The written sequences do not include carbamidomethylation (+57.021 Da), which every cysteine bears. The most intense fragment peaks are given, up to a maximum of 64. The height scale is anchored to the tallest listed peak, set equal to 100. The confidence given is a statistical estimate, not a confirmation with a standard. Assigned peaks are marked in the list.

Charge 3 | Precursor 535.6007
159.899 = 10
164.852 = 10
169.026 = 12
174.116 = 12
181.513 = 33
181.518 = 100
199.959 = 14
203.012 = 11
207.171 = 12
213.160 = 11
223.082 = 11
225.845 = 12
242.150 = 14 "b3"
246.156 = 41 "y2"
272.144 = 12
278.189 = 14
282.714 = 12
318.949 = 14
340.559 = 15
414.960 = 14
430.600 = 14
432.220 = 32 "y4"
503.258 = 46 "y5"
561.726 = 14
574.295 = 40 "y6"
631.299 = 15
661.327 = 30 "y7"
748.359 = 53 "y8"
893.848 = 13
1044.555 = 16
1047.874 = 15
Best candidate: AAVTDATGAVSSAAADAR 0.90
Formula: C64H109N21O27; Calculated mass: 1603.7802 Da; Bonds covered: 7 of 17; Protein's organism: Chlamydomonas reinhardtii; Neutral mass: 1603.780 Da; Residues whose order the peaks leave open: A1-V3, T4-V10, A15-D16, A17-R18

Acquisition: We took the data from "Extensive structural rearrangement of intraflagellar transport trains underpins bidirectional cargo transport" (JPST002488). Source species: Chlamydomonas reinhardtii. Sample details: strain: CC-4422 (dhc1b-3, mt+); genotype: dhc1b-3 temperature-sensitive dynein-2 heavy chain mutant; material: cilia; treatment: 34 °C for 10 hours, in situ DSSO cross-linking; medium: Tris-acetate-phosphate (TAP); extract: DSSO cross-linked peptides, size exclusion chromatography fraction; fraction: SEC C4. The peptides result from digestion with trypsin. The mass spectrometer used for acquisition was Orbitrap Eclipse.